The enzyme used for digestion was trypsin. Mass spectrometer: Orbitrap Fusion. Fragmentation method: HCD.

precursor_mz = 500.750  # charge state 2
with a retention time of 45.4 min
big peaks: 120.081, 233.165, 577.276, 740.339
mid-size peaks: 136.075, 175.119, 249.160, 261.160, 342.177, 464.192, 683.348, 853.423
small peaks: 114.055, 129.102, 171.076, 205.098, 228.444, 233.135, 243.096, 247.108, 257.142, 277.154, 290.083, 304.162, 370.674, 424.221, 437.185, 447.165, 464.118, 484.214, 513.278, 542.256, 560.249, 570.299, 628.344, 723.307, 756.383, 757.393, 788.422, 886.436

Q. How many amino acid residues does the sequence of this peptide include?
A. The peptide has 7 residues.

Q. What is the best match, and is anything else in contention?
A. FLYLC(cam)ER
How sure: very high, 99%
Other contenders: -

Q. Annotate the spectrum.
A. 740.339 y5, 120.081 immonium F, 233.165 a2, 577.276 y4, 136.075 immonium Y, 464.192 y3, 853.423 y6, 261.160 b2, 175.119 y1, 249.160 internal LY-CO, 447.165 y3-NH3, 723.307 y5-NH3, 304.162 y2, 370.674 y5++, 277.154 internal LY, 424.221 b3, 560.249 y4-NH3, 437.185 internal YLC(cam)

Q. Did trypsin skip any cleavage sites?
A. No missed cleavages.